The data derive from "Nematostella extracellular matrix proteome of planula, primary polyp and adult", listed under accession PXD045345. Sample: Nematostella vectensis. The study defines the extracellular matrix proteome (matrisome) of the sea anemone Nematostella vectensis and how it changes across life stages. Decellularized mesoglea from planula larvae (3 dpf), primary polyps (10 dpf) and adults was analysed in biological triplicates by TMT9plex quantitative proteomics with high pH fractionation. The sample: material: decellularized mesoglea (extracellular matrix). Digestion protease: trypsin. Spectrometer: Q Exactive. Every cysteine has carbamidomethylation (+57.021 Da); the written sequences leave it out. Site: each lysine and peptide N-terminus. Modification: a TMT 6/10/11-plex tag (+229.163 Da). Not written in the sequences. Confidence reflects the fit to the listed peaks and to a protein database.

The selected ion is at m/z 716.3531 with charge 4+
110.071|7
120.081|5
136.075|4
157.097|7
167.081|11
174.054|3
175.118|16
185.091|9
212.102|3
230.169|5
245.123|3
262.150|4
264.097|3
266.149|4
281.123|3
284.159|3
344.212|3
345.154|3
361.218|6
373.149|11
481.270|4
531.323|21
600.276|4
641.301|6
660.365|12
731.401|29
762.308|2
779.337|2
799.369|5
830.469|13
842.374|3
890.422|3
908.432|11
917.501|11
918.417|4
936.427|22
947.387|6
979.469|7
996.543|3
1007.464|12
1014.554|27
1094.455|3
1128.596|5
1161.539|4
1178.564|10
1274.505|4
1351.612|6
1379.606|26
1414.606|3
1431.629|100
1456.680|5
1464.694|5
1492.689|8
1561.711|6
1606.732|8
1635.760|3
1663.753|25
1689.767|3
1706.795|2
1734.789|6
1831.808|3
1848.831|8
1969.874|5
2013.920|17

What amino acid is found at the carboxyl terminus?
The residue is arginine (R).

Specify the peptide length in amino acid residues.
Length: 25 residues.

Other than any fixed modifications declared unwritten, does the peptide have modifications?
Yes. The peptide carries the following: dioxidation on W10.

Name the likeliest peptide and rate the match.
{"NHCGTHAPGW[Dioxidation]LNGANPSVAEGIVSR": "90%"}

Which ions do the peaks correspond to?
H immonium: 110.071
int(PS-CO): 157.097
int(PS-H2O): 167.081
y1+: 175.118
int(PS): 185.091
int(NP): 212.102
intact tag: 230.169
y2-NH3+: 245.123
y2+: 262.150
int(PSV-H2O): 266.149
int(PSV): 284.159
b1+: 344.212
y3+: 361.218
int(PGW[Dioxidation]): 373.149
b2+: 481.270
y5+: 531.323
int(PGW[Dioxidation]LN): 600.276
b3+: 641.301
y6+: 660.365
y7+: 731.401
b5+: 799.369
y8+: 830.469
a6+: 908.432
y9+: 917.501
b6-H2O+: 918.417
b6+: 936.427
a7+: 979.469
y10-H2O+: 996.543
b7+: 1007.464
y10+: 1014.554
y11+: 1128.596
b9+: 1161.539
a10+: 1351.612
b10+: 1379.606
a11+: 1464.694
b11+: 1492.689
b12+: 1606.732
a13+: 1635.760
b13+: 1663.753
a14+: 1706.795
b14+: 1734.789
b15-NH3+: 1831.808
b15+: 1848.831

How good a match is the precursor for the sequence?
Taking 716.3530 as the calculated m/z, the error equals +0.1 ppm.

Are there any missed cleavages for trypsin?
None.

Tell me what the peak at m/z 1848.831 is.
At m/z 1848.831 the ion is b15+, which denotes the first 15 residues (NHCGTHAPGWLNGAN), charge 1+.